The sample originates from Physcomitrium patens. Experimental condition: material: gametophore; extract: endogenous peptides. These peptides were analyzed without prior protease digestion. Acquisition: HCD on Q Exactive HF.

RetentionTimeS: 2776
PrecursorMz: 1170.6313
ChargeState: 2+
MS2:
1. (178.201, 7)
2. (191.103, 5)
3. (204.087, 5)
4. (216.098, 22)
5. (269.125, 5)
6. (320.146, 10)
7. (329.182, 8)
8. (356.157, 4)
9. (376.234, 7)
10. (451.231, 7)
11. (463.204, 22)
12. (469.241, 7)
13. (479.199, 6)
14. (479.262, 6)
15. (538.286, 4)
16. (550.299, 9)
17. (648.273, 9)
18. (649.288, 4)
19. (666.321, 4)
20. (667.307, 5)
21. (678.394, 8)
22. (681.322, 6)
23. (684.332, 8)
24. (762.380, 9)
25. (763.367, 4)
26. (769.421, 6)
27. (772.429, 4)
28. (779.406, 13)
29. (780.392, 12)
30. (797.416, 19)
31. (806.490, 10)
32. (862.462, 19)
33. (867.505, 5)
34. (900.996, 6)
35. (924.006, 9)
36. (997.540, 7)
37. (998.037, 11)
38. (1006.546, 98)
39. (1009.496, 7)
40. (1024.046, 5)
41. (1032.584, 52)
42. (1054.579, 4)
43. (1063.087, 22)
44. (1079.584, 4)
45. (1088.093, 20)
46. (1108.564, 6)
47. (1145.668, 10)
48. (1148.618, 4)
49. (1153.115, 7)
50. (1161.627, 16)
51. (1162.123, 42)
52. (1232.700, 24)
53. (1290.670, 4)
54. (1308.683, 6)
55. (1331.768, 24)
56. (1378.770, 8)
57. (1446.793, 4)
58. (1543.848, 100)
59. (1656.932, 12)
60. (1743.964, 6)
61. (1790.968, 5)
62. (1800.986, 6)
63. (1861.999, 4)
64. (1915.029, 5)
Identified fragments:
479.262,y4
550.299,y5 +A
678.394,y6 +K
806.490,y7 +K
1032.584,y9 +PE
1145.668,y10 +L
1232.700,y11 +S
1331.768,y12 +V
1446.793,y13 +D
1543.848,y14 +P
772.429,y14^2+
1656.932,y15 +L
1743.964,y16 +S
1800.986,y17 +G
900.996,y17^2+
1915.029,y18 +N
1006.546,y19^2+ +P
1063.087,y20^2+ +L
216.098,b2 +TN
329.182,b3 +L
684.332,b7
797.416,b8 +L
1009.496,b10 +PD
1108.564,b11 +V
1308.683,b13 +SL
1790.968,b17
1861.999,b18 +A
1024.046,b20^2+ +GQ
1088.093,b21^2+ +K
997.540,y19-18^2+
998.037,y19-17^2+
1054.579,y20-17^2+
666.321,b7-18
667.307,b7-17
779.406,b8-18
780.392,b8-17
1290.670,b13-18
1079.584,b21-17^2+
769.421,a8
1161.627,precursor-18^2+
1162.123,precursor-17^2+
269.125,int. PNG
356.157,int. PNGS
469.241,int. PNGSL
Hits:
#1 TNLPNGSLPDVSLPEKKAGQKF - confident
Modified residues: none | Precursor mass error: -0.2 ppm | Share of listed intensity explained: 81% | Protein: Uncharacterized protein (LOC112272658, A0A2K1IX92) | Organism: Physcomitrium patens | Stretches of unproven order: T1-N2, P14-E15, G19-Q20